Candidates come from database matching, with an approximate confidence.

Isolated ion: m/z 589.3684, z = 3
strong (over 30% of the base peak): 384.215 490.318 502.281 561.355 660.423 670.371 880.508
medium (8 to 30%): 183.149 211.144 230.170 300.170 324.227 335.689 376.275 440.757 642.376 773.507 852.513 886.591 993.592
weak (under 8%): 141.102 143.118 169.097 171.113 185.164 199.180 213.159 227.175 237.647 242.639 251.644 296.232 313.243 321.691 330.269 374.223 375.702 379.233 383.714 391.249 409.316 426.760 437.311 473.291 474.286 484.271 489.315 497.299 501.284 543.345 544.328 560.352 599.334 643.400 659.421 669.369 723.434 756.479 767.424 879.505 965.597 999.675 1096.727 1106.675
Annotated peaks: b5 (670.371) | y3 (561.355) | b3 (502.281) | y4 (660.423) | b7 (880.508) | y2 (490.318) | b8 (993.592) | tag ion (230.170) | int PI-CO (183.149) | y5 (773.507) | int PI (211.144) | y1 (376.275) | int PIL (324.227) | a5 (642.376) | a7 (852.513) | y6 (886.591) | y2-NH3 (473.291) | b4 (599.334) | y3-NH3 (544.328) | a3 (474.286) | b9 (1106.675) | y8 (1096.727) | int IL (227.175) | b2 (374.223) | int LV-CO (185.164) | int IL-CO (199.180) | int PILL (437.311) | a8 (965.597) | b6 (767.424) | int LV (213.159) | b3-H2O (484.271) | y5-NH3 (756.479) | y7 (999.675) | y4-NH3 (643.400) | int VA-CO (143.118) | y3-H2O (543.345) | int VA (171.113) | int PAPI (379.233) | int PA (169.097) | int PA-CO (141.102)
Ranked matches:
1. [+229.1629]-GSQPAPILLVANK[+229.1629] | 99%
Modified residues: a TMT 6/10/11-plex tag on the N-terminus and a TMT 6/10/11-plex tag on K13
Elemental formula: C75[13C]8H142N18[15N]2O21
Calculated monoisotopic mass: 1765.0867 Da
Mass error: -1.9 ppm
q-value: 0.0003
Protein match: small monomeric GTPase (Rap2l, O96692)
Position in protein: 105-117
Organism: Drosophila melanogaster
Precursor neutral mass: 1765.083 Da
Residues whose order the peaks leave open: G1-S2

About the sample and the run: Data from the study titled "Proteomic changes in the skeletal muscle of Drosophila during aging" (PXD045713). This sample is of Drosophila melanogaster origin. Protease used: trypsin. Fragmentation by HCD; spectra measured on Orbitrap Fusion.